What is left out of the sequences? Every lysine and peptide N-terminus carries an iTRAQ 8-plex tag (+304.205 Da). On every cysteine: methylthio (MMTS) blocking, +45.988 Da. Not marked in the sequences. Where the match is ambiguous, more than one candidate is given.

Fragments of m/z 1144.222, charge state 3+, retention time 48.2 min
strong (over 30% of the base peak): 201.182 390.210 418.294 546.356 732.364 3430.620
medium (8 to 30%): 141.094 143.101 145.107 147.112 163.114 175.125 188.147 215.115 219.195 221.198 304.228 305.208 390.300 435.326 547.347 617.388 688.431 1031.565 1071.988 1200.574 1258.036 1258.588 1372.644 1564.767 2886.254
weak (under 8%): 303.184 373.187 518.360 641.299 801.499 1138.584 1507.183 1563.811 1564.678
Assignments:
303.184: y3
390.210: y4
732.364: y8
1372.644: y15
1258.036: y26++
1507.183: y31++
418.294: b1
546.356: b2
617.388: b3
688.431: b4
801.499: b5
1031.565: b7
1564.767: b29++
215.115: y2-NH3
373.187: y4-NH3
1200.574: y13-H2O
1258.588: y14-NH3
390.300: a1
518.360: a2
Candidates:
1. LQAALDDEEAGGRPAMEPGNGSLDLGGDSAGR (prob. 90%)
Elemental formula: C133[13C]7H228N43[15N]O54S | Theoretical neutral mass: 3429.6373 Da | Backbone bonds with an ion: 11 of 31 | Taxon: Homo sapiens | Observed mass: 3429.644 Da | Stretches of unproven order: E8-E17, P18-D24, L25-D28, A30-R32

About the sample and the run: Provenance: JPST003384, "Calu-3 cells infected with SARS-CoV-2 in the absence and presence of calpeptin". Organism: Homo sapiens. The sample: strain: Calu-3; material: cells. The enzyme used for digestion was trypsin. The peptides were measured on TripleTOF 5600.